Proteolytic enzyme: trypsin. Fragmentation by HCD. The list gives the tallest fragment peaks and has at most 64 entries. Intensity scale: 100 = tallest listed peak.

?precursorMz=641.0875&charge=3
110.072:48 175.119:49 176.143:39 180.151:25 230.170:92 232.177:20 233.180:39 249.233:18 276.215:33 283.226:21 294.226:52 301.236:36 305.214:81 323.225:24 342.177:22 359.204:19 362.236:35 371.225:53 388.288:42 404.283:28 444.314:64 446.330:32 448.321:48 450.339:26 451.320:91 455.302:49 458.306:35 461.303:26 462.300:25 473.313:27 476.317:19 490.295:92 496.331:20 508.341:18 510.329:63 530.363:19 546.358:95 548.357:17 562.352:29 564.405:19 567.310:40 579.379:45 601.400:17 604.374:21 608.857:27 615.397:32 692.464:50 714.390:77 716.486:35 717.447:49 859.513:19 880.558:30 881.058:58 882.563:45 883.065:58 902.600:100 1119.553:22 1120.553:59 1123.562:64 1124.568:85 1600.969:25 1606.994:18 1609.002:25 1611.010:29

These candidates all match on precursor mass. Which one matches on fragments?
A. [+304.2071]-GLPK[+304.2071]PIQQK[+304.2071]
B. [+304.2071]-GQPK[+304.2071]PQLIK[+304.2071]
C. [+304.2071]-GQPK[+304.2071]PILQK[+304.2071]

The answer is [+304.2071]-GQPK[+304.2071]PILQK[+304.2071], option C. How many b and y ions does each candidate match? 3 for A, 7 for B and 9 for C.

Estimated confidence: 0.99
Identified fragments:
451.320 → y1
579.379 → y2
692.464 → y3
902.600 → y5
716.486 → y7 2+
362.236 → b1
490.295 → b2
510.329 → b4 2+
615.397 → b6 2+
562.352 → y2-NH3
462.300 → a2
305.214 → tag ion